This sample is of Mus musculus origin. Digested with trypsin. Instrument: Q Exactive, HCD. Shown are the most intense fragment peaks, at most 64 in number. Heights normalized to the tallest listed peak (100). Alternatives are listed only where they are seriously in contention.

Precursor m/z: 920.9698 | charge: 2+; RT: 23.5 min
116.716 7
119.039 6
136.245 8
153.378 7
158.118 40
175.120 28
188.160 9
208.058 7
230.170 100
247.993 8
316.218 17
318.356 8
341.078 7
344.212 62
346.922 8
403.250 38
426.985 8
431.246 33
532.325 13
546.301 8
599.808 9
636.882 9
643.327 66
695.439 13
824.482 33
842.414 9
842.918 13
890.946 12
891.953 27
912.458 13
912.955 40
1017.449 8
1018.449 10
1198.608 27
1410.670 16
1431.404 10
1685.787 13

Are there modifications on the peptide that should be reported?
Yes, this peptide has a TMT 6/10/11-plex tag on the N-terminus, carbamidomethylation on C6 and a TMT 6/10/11-plex tag on K10.

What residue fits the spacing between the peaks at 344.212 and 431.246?
Gap 87.034: serine (S), residue mass 87.032.

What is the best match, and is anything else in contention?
{"(tmt)-NSPDVC(cam)DEYK(tmt)R": "very high"}

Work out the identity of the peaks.
175.120 y1, 695.439 y3, 824.482 y4, 1198.608 y7, 599.808 y7++, 344.212 b1, 431.246 b2, 643.327 b4, 1017.449 b7, 316.218 a1, 403.250 a2, 912.458 precursor-NH3++, 230.170 cleaved tag

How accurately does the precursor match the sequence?
The error is +3.2 ppm relative to the theoretical m/z of 920.9668.

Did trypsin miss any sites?
n = 1; after K10.

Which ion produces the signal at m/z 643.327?
The ion b4 gives the peak at m/z 643.327; it corresponds to the first 4 residues (NSPD), charge 1+.

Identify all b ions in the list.
b1, b2, b4 and b7.